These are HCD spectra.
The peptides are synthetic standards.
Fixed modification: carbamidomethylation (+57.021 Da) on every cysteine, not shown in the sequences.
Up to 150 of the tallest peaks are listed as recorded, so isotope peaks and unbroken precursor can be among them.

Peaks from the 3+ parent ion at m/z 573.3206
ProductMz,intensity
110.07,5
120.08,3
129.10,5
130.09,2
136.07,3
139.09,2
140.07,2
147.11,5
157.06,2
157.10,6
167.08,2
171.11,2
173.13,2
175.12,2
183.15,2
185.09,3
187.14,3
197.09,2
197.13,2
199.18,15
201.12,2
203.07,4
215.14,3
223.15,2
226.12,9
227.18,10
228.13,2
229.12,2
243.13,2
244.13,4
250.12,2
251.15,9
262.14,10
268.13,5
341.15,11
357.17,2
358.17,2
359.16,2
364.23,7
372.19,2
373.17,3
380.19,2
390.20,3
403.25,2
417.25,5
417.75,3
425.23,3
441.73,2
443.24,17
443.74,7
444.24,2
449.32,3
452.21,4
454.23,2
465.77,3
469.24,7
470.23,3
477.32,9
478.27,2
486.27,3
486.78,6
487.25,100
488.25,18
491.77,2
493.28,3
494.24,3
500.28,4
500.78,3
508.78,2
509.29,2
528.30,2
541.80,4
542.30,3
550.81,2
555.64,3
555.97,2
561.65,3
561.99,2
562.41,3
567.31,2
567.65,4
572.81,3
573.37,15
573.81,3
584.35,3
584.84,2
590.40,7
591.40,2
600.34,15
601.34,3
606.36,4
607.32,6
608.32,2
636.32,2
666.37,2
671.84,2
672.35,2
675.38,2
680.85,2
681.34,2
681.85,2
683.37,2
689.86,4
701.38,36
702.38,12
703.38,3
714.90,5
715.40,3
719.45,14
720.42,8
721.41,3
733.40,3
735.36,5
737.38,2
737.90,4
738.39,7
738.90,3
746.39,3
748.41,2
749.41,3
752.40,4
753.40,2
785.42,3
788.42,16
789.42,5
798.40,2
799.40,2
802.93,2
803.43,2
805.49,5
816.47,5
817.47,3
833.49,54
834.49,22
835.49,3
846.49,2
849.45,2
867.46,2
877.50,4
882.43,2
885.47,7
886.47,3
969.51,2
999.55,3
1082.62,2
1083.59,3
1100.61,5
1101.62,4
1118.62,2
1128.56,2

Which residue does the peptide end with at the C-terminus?
Lysine, i.e. K.

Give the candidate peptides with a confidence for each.
ILLHLENPSTLPQDK, probability 99%

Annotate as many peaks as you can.
147.11: y1
262.14: y2
390.20: y3
487.25: y4
244.13: y4++
600.34: y5
701.38: y6
788.42: y7
885.47: y8
443.24: y8++
1128.56: y10
689.86: y12++
746.39: y13++
227.18: b2
477.32: b4
590.40: b5
719.45: b6
833.49: b7
417.25: b7++
465.77: b8++
509.29: b9++
1118.62: b10
129.10: y1-H2O
130.09: y1-NH3
372.19: y3-H2O
373.17: y3-NH3
469.24: y4-H2O
683.37: y6-H2O
867.46: y8-H2O
680.85: y12-H2O++
681.34: y12-NH3++
737.38: y13-H2O++
816.47: b7-NH3
500.28: b9-H2O++
500.78: b9-NH3++
1100.61: b10-H2O
550.81: b10-H2O++
199.18: a2
449.32: a4
562.41: a5
805.49: a7
567.31: parent-H2O+++
567.65: parent-NH3+++
157.10: internal PS-CO
167.08: internal PS-H2O
185.09: internal PS
187.14: internal TL-CO
197.13: internal TL-H2O
215.14: internal TL
223.15: internal LH-CO
226.12: internal PQ
243.13: internal LE
251.15: internal LH
341.15: internal ENP
364.23: internal LLH
380.19: internal HLE
454.23: internal LENP
493.28: internal LHLE
494.24: internal HLEN
110.07: imm. H
417.75: b7++ M+1
443.74: y8++ M+1
444.24: y8++ M+2
488.25: y4 M+1
591.40: b5 M+1
601.34: y5 M+1
681.85: y12-NH3++ M+1
702.38: y6 M+1
703.38: y6 M+2
789.42: y7 M+1
817.47: b7-NH3 M+1
834.49: b7 M+1
835.49: b7 M+2
886.47: y8 M+1
1101.62: b10-H2O M+1

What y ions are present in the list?
y1, y2, y3, y4, y5, y6, y7, y8, y10, y12 and y13.

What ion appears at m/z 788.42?
The ion y7 accounts for m/z 788.42: the last 7 residues (STLPQDK), charge 1+.

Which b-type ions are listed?
b2, b4, b5, b6, b7, b8, b9 and b10.

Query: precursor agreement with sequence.
The m/z should be 573.3210 in theory, so the error is -0.6 ppm.